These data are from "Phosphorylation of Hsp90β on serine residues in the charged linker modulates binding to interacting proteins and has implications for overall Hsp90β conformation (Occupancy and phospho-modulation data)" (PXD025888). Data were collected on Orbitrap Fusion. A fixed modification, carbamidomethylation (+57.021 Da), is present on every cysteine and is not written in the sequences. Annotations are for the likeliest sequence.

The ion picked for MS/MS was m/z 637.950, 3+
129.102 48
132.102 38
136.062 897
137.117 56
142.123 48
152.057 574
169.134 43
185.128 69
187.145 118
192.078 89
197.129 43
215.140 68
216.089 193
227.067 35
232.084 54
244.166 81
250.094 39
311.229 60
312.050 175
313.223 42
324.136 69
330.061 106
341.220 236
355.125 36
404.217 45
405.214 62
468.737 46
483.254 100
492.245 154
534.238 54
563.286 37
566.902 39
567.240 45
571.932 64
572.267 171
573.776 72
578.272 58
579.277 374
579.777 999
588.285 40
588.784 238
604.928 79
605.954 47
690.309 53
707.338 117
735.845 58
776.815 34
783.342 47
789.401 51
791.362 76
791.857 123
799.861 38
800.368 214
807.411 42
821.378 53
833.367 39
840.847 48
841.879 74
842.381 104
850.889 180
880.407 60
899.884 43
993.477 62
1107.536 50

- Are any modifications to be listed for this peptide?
  Modified: yes (a heavy SILAC label on R5, phosphorylation on S8 and a heavy SILAC label on R16).

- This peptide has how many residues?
  Number of residues: 16.

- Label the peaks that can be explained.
  185.128,y1
187.145,a2
197.129,b2-H2O
215.140,b2
405.214,y3
492.245,y4
579.277,y5
690.309,y6-NH3
707.338,y6
735.845,y13-H3PO4++
800.368,y14-H3PO4++
821.378,y7
840.847,y14-NH3++
850.889,y15-H3PO4++
880.407,b8-H3PO4
899.884,y15++
1107.536,b10-H3PO4

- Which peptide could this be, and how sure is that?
  LTEER[Label:13C(6)15N(4)]DGS[Phospho]LNQSSGYR[Label:13C(6)15N(4)]
Confidence: confident, 99%
Also possible: none in contention

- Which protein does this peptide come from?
  Tyrosine-protein kinase Fyn (FYN, P06241), residues 14 to 29.

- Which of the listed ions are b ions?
  b2.

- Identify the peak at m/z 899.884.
  The peak at m/z 899.884 belongs to y15++, i.e. the last 15 residues (TEERDGSLNQSSGYR), charge 2+.

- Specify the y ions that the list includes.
  y1, y3, y4, y5, y6, y7 and y15.